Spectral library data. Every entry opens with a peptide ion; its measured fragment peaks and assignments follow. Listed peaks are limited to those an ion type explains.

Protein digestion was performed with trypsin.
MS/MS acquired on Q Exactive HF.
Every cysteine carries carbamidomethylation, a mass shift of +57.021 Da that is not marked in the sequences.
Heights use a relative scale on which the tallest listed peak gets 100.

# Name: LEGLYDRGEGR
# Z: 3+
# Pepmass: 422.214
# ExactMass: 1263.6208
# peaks
175.119 21 = y1
215.138 31 = a2
232.140 9 = y2
243.133 11 = b2
287.655 13 = y5++
345.169 7 = y6++
426.700 9 = y7++
511.753 100 = y9++
567.269 7 = y10-H2O++
576.274 34 = y10++
Posterior probability: 0.99

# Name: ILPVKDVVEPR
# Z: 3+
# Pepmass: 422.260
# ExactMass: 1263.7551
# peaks
169.133 43 = int. PV-CO
175.118 44 = y1
197.127 17 = int. PV
199.179 100 = a2
227.174 24 = b2
272.170 79 = y2
500.281 9 = y4
519.798 45 = y9++
599.347 24 = y5
714.373 47 = y6
842.468 44 = y7
Posterior probability: 0.99

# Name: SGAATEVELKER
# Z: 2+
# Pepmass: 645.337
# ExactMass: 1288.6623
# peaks
145.060 13 = b2
175.118 100 = y1
216.097 61 = b3
287.132 13 = b4
537.791 13 = y9++
636.335 22 = p-H2O++
636.829 13 = p-NH3++
674.382 14 = y5
773.449 38 = y6
902.492 51 = y7
1003.538 54 = y8
1074.572 14 = y9
Posterior probability: 0.99